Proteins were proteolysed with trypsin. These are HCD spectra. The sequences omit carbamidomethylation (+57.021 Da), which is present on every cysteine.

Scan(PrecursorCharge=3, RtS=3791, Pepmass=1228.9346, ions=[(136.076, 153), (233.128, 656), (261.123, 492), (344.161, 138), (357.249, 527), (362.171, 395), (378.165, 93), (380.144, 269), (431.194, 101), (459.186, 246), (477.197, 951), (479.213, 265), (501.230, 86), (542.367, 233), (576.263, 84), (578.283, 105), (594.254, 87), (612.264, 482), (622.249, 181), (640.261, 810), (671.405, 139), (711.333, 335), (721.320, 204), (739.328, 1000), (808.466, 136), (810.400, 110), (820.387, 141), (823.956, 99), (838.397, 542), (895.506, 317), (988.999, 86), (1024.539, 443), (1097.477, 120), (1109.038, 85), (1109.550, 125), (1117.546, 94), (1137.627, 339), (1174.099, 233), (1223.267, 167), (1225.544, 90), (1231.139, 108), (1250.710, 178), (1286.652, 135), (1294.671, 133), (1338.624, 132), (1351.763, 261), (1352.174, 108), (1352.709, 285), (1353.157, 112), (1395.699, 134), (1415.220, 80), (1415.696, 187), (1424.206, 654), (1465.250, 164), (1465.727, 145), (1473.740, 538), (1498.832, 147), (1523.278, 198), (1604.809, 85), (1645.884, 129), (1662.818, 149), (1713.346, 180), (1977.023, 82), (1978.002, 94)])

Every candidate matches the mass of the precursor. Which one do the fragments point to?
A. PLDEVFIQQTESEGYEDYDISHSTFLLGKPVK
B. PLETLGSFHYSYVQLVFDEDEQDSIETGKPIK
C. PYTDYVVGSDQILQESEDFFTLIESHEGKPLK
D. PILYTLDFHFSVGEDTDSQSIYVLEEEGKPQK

PYTDYVVGSDQILQESEDFFTLIESHEGKPLK, labeled C. b and y ions matched: 0 for A, 3 for B, 31 for C and 1 for D.

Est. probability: 99%
Ions assigned:
- 136.076: immonium Y
- 233.128: a2
- 261.123: b2
- 344.161: b3-H2O
- 357.249: y3
- 362.171: b3
- 378.165: internal-DYV
- 380.144: internal-YTD
- 459.186: b4-H2O
- 477.197: b4
- 479.213: internal-TDYV
- 542.367: y5
- 612.264: a5
- 622.249: b5-H2O
- 640.261: b5
- 671.405: y6
- 711.333: a6
- 721.320: b6-H2O
- 739.328: b6
- 808.466: y7
- 810.400: a7
- 820.387: b7-H2O
- 838.397: b7
- 895.506: y8
- 988.999: y17^2
- 1024.539: y9
- 1097.477: b10
- 1109.038: y19-NH3^2
- 1117.546: y19^2
- 1137.627: y10
- 1174.099: y20^2
- 1223.267: p-NH3^3
- 1225.544: b11
- 1250.710: y11
- 1294.671: y22^2
- 1338.624: b12
- 1351.763: y12
- 1352.174: y23^2
- 1395.699: y24^2
- 1415.220: y25-H2O^2
- 1415.696: y25-NH3^2
- 1424.206: y25^2
- 1473.740: y26^2
- 1498.832: y13
- 1523.278: y27^2
- 1604.809: y28^2
- 1645.884: y14
- 1977.023: y17